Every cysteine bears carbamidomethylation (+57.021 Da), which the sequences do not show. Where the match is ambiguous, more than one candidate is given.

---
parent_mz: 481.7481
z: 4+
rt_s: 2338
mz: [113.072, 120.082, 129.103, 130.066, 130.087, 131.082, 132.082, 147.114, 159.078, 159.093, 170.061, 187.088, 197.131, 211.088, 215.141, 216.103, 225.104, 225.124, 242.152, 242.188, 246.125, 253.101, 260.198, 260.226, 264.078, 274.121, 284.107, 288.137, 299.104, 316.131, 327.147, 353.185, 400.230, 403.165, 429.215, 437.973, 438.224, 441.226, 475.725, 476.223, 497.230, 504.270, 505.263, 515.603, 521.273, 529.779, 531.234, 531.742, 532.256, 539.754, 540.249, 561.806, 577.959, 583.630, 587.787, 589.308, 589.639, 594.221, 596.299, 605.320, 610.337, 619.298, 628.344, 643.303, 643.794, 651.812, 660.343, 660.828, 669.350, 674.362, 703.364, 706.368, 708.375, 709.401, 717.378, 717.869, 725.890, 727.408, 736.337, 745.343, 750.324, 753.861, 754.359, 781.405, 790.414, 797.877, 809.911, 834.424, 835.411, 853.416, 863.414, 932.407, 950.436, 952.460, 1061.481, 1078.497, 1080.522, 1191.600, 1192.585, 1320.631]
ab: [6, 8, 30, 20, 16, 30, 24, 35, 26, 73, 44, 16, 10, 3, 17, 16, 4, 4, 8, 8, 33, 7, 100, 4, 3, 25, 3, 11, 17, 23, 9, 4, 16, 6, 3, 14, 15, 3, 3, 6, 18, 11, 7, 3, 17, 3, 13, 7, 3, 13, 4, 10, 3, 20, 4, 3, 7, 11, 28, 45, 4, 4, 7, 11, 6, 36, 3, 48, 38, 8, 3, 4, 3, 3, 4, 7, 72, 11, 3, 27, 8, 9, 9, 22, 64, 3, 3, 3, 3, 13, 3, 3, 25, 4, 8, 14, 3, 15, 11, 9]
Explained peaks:
y1 147.11
y2 260.20
y4 504.27
y5 619.30
y7 853.42
y8++ 505.26
y9++ 561.81
y10++ 605.32
y11++ 669.35
y12++ 725.89
y13++ 790.41
y14+++ 589.31
b2 159.08
y1-H2O 129.10
y1-NH3 130.09
y2-H2O 242.19
y7-H2O 835.41
y11-H2O++ 660.34
y11-NH3++ 660.83
y12-NH3++ 717.38
y13-H2O++ 781.41
b3-H2O 327.15
a2 131.08
internal-LQ 242.15
internal-SW-CO 246.13
internal-SW 274.12
internal-WE-CO 288.14
internal-WE 316.13
internal-SWE 403.17
internal-WEL 429.22
internal-PHDED 594.22
immonium W 159.09
Assignment: ASWELQSLRPHDEDIK
Conf.: almost certain, 99%
Competing matches: n/a
Modifications: none | Elemental formula: C84H130N24O28 | Calculated monoisotopic mass: 1922.9486 Da | Share of listed intensity explained: 54% | Bonds covered: 12 of 15 | From protein: Zinc finger protein 396 (ZNF396, Q96N95)

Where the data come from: Biological source: Homo sapiens. How were the ions fragmented? By HCD.